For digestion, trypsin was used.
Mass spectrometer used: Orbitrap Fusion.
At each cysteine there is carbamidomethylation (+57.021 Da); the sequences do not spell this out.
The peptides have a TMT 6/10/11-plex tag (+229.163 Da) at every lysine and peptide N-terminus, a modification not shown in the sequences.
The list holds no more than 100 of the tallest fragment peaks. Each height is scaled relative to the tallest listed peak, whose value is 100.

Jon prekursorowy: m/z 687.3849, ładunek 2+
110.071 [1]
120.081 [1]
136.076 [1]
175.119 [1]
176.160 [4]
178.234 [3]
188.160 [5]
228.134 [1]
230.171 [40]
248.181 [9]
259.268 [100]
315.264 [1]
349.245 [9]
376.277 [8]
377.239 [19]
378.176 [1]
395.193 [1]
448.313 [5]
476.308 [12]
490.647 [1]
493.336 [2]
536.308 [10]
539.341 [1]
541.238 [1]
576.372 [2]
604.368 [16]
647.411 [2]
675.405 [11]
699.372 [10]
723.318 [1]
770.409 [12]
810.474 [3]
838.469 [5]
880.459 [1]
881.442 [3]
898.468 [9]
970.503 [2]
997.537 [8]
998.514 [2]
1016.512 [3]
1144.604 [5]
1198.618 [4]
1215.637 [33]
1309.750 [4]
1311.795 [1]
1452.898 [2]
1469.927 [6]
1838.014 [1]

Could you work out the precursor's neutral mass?
Subtract 1.00728 from the m/z and multiply the result by 2: 1372.755 Da.

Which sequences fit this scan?
FVQAYCK
How sure: 0.99
Other contenders: none in contention

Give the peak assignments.
376.277 = y1; 536.308 = y2; 699.372 = y3; 770.409 = y4; 898.468 = y5; 997.537 = y6; 377.239 = b1; 476.308 = b2; 604.368 = b3; 675.405 = b4; 838.469 = b5; 881.442 = y5-NH3; 349.245 = a1; 448.313 = a2; 576.372 = a3; 647.411 = a4; 810.474 = a5; 120.081 = imm(F); 136.076 = imm(Y); 230.171 = whole tag

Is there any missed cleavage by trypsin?
No missed cleavages.